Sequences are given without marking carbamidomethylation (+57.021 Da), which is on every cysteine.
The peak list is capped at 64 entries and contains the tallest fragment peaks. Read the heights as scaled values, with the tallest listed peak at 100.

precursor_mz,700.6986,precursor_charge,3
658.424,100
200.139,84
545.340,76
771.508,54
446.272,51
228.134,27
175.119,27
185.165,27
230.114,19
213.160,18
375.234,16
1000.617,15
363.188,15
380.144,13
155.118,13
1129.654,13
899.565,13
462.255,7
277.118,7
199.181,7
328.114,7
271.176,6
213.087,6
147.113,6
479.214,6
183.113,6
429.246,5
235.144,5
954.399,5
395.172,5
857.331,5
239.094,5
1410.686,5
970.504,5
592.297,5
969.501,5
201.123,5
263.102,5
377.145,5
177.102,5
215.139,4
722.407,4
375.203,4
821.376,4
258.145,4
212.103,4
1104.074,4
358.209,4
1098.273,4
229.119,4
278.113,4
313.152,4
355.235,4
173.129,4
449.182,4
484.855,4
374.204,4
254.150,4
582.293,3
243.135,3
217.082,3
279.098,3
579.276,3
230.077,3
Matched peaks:
* 175.119 = y(1)+ +R
* 375.234 = y(3)+ +SI
* 446.272 = y(4)+ +A
* 545.340 = y(5)+ +V
* 658.424 = y(6)+ +I
* 771.508 = y(7)+ +I
* 899.565 = y(8)+ +Q
* 1000.617 = y(9)+ +T
* 1129.654 = y(10)+ +E
* 228.134 = b(2)+ +NI
* 375.203 = b(3)+ +F
* 271.176 = y(2)-NH3+
* 358.209 = y(3)-NH3+
* 429.246 = y(4)-NH3+
* 954.399 = b(8)-NH3+
* 200.139 = a(2)+
* 173.129 = int. SI-CO
* 183.113 = int. SI-H2O
* 185.165 = int. IV-CO
* 201.123 = int. SI
* 212.103 = int. TQ-H2O
* 213.160 = int. IV
* 230.077 = int. DN
* 230.114 = int. TQ
* 258.145 = int. VAS
* 263.102 = int. FD
* 277.118 = int. FE
* 278.113 = int. NY
* 355.235 = int. QII
* 377.145 = int. FDN
Possible peptides:
1. NIFDNYGFETQIIVASIR, firm, 99%
Mods: none; Calculated monoisotopic mass: 2099.0688 Da; Precursor mass error: +2.5 ppm; Explained intensity: 77%; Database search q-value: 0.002; From protein: Probable transaldolase (tal, B5Y9V1); Location: 149-166; Order not fixed by the main ion series: N1-I2, D4-F8, S16-I17

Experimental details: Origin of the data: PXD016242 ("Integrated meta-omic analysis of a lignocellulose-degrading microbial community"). Conditions of this sample: organism: SEM1b microbial consortium (Ruminiclostridium thermocellum, Coprothermobacter proteolyticus, Methanothermobacter thermautotrophicus and others); material: cells from culture; medium: spruce cellulose medium; time: 13 h. Protease for the digest: trypsin. How were the spectra acquired? On Q Exactive, using HCD.